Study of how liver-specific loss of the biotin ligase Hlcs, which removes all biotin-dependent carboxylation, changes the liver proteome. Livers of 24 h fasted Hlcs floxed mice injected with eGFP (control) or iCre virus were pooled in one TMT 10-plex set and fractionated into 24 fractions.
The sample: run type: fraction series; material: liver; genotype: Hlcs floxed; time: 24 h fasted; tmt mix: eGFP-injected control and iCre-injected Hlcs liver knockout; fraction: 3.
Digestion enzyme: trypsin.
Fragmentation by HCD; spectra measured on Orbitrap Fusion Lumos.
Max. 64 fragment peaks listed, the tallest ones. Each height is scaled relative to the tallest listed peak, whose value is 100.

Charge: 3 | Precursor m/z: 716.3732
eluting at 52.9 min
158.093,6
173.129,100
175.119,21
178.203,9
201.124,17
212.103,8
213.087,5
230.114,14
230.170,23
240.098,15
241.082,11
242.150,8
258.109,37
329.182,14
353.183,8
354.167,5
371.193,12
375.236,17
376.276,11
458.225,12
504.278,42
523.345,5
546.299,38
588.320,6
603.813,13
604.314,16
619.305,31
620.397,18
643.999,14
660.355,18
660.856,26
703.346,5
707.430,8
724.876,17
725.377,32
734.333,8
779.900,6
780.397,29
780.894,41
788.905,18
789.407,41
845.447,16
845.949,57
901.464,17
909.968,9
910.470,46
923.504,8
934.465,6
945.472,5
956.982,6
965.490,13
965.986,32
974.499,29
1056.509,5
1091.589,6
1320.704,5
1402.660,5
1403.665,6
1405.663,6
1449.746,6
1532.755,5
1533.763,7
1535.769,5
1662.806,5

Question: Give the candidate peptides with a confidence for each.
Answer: SIQEIQELDK(tmt)DDESLR - very high, 99%

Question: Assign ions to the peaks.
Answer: 158.09 (y1-NH3); 173.13 (a2); 175.12 (y1); 201.12 (b2); 230.11 (internal QE-CO); 230.17 (tag ion); 240.10 (internal QE-H2O); 242.15 (internal IQ); 258.11 (internal QE); 329.18 (b3); 353.18 (internal IQE-H2O); 371.19 (internal IQE); 375.24 (y3); 458.23 (b4); 504.28 (y4); 546.30 (y7++); 588.32 (internal DK(tmt)D); 603.81 (y8++); 604.31 (y8++ isotope); 619.31 (y5); 660.36 (y9++); 660.86 (y9++ isotope); 703.35 (internal DK(tmt)DD); 724.88 (y10++); 734.33 (y6); 779.90 (y11-H2O++); 780.40 (y11-NH3++); 780.89 (y11-NH3++ isotope); 788.91 (y11++); 845.45 (y12++); 901.46 (y13-NH3++); 909.97 (y13++); 965.49 (y14-NH3++); 1091.59 (y7)

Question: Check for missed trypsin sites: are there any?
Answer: The chain stayed uncut after K10, which makes 1.

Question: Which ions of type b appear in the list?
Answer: b2, b3 and b4.